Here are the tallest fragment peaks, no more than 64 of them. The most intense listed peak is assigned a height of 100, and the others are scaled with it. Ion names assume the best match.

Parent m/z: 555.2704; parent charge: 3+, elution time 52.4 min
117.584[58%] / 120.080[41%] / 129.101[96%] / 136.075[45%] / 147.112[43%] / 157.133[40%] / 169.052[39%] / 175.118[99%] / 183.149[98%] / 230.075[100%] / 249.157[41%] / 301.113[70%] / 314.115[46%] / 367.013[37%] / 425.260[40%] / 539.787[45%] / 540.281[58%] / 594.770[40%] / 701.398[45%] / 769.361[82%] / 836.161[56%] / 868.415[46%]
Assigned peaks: 175.118 = y1; 425.260 = y3; 540.281 = y4; 769.361 = y6; 868.415 = y7; 539.787 = y9++; 230.075 = b2; 301.113 = b3
Candidate: NDALGDPLVNDDHLR
Conf.: firm, 99%
Monoisotopic mass: 1662.7962 Da
Error: -4.1 ppm
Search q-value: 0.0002
Source protein: Phosphoribosylaminoimidazole-succinocarboxamide synthase (purC, A0A0K2G9W0)
Organism: Nitrospira moscoviensis
Neutral mass: 1662.789 Da
Residues the ladder does not order: N1-D2, L4-D6, P7-L8, N10-D11, H13-L14

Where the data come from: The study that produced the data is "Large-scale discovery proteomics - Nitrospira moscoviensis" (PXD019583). Organism: Nitrospira moscoviensis. Experimental condition: run type: fraction series; strain: M-1; genome: NZ_CP011801.1; material: cells; medium: NOB mineral salts medium with nitrite; setting: membrane bioreactor, steady state; extract: soluble protein fraction, high pH reversed-phase fractionated; fraction: high pH fraction 2. Protease used: trypsin. The instrument was Q Exactive.